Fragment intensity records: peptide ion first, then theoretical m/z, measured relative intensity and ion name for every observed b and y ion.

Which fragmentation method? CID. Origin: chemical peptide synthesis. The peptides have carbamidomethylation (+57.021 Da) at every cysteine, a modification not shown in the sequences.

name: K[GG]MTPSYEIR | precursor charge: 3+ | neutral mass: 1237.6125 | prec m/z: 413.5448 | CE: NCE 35
m/z | I(rel) | ion
175.119 | 6.0 | y1
187.596 | 2.0 | b2++
209.126 | 3.0 | y3++
238.120 | 5.0 | b3++
286.647 | 21.0 | b4++
288.203 | 37.0 | y2
290.658 | 34.0 | y4++
330.163 | 33.0 | b5++
374.186 | 43.0 | b2
382.701 | 43.0 | y6++
417.246 | 12.0 | y3
433.224 | 15.0 | y7++
475.233 | 26.0 | b3
476.216 | 27.0 | b7++
498.745 | 3.0 | y8++
532.758 | 2.0 | b8++
572.286 | 4.0 | b4
580.309 | 100.0 | y4
659.318 | 14.0 | b5
667.341 | 4.0 | y5
764.394 | 4.0 | y6
822.381 | 2.0 | b6
//

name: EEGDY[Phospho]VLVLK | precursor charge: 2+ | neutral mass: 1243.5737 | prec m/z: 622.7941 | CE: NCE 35
m/z | I(rel) | ion
259.092 | 4.0 | b2
260.197 | 96.0 | y2
359.265 | 51.0 | y3
431.141 | 1.0 | b4
465.241 | 11.0 | y7++
472.349 | 48.0 | y4
493.752 | 100.0 | y8++
558.273 | 4.0 | y9++
571.418 | 30.0 | y5
674.171 | 1.0 | b5
773.239 | 2.0 | b6
814.447 | 29.0 | y6
886.323 | 3.0 | b7
929.474 | 8.0 | y7
985.391 | 9.0 | b8
986.496 | 31.0 | y8
1098.475 | 5.0 | b9
1115.538 | 2.0 | y9
//

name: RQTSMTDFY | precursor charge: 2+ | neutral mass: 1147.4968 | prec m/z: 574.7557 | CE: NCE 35
m/z | I(rel) | ion
182.081 | 28.0 | y1
285.167 | 3.0 | b2
329.150 | 32.0 | y2
386.215 | 6.0 | b3
410.685 | 11.0 | b7++
444.177 | 7.0 | y3
473.247 | 5.0 | b4
484.219 | 93.0 | b8++
545.224 | 13.0 | y4
604.287 | 24.0 | b5
676.265 | 3.0 | y5
705.335 | 18.0 | b6
763.297 | 4.0 | y6
820.362 | 60.0 | b7
864.344 | 2.0 | y7
967.430 | 100.0 | b8
//

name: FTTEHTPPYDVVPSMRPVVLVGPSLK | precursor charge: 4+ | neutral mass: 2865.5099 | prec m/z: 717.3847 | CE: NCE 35
m/z | I(rel) | ion
493.962 | 14.0 | y14+++
501.303 | 1.0 | y5
526.985 | 2.0 | y15+++
595.262 | 3.0 | b10++
644.796 | 25.0 | b11++
685.672 | 9.0 | b18+++
691.913 | 2.0 | y13++
694.330 | 29.0 | b12++
740.439 | 100.0 | y14++
789.974 | 7.0 | y15++
839.508 | 2.0 | y16++
873.472 | 3.0 | y24+++
897.021 | 4.0 | y17++
1288.584 | 2.0 | b11
1387.653 | 3.0 | b12
//

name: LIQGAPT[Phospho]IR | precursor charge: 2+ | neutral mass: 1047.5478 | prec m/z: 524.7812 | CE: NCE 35
m/z | I(rel) | ion
175.119 | 4.0 | y1
227.175 | 17.0 | b2
283.639 | 8.0 | y4++
288.203 | 8.0 | y2
355.234 | 30.0 | b3
412.255 | 100.0 | b4
468.239 | 20.0 | y8++
469.217 | 5.0 | y3
483.293 | 40.0 | b5
566.270 | 61.0 | y4
637.307 | 7.0 | y5
694.328 | 50.0 | y6
761.359 | 1.0 | b7
822.387 | 13.0 | y7
874.443 | 2.0 | b8
//

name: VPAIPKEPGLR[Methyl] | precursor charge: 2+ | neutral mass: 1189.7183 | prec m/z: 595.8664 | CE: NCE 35
m/z | I(rel) | ion
189.135 | 1.0 | y1
197.128 | 3.0 | b2
268.166 | 10.0 | b3
357.219 | 2.0 | y6++
381.250 | 14.0 | b4
405.745 | 8.0 | y7++
416.750 | 1.0 | b8++
456.293 | 12.0 | y4
462.287 | 8.0 | y8++
478.302 | 2.0 | b5
497.806 | 5.0 | y9++
546.332 | 23.0 | y10++
585.336 | 4.0 | y5
713.430 | 2.0 | y6
735.440 | 6.0 | b7
810.483 | 100.0 | y7
923.567 | 4.0 | y8
994.604 | 4.0 | y9
1002.598 | 2.0 | b10
//